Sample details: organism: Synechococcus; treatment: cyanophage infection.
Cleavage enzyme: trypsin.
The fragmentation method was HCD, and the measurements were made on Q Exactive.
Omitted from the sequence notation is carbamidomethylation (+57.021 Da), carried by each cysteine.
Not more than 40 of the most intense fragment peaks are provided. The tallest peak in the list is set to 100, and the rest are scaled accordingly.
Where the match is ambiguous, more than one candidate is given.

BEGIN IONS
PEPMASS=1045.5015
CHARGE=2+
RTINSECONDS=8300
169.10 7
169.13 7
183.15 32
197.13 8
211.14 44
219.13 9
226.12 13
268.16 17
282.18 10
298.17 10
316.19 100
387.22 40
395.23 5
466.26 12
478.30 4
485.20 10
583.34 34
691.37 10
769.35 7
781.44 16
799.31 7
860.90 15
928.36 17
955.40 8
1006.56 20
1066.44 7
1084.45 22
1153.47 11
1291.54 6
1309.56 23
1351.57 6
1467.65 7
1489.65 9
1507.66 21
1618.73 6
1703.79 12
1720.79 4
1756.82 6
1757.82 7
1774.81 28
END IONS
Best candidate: GVPQSGDGAGEEPQPTPVAPLS (0.90)
PTMs: none
Formula: C89H140N24O34
Precursor mass error: -3.8 ppm
Share of listed intensity explained: 87%
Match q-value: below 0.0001
Precursor neutral mass: 2088.988 Da
Stretches of unproven order: G1-A9, G10-E11, P13-Q14, P15-T16, P17-V18, L21-S22
Annotated peaks: 219.13 y2 | 316.19 y3 | 387.22 y4 | 583.34 y6 | 781.44 y8 | 1006.56 y10 | 769.35 b9 | 955.40 b11 | 1084.45 b12 | 1309.56 b14 | 1507.66 b16 | 1703.79 b18 | 1774.81 b19 | 298.17 y3-H2O | 1066.44 b12-H2O | 1291.54 b14-H2O | 1489.65 b16-H2O | 1756.82 b19-H2O | 169.10 internal-AP | 169.13 internal-VP-CO | 183.15 internal-PL-CO | 197.13 internal-VP | 211.14 internal-PL | 226.12 internal-PQ | 268.16 internal-PVA | 282.18 internal-APL | 395.23 internal-PTPV | 466.26 internal-PTPVA | 478.30 internal-PVAPL | 485.20 internal-PQSGD | 1757.82 b19-H2O+i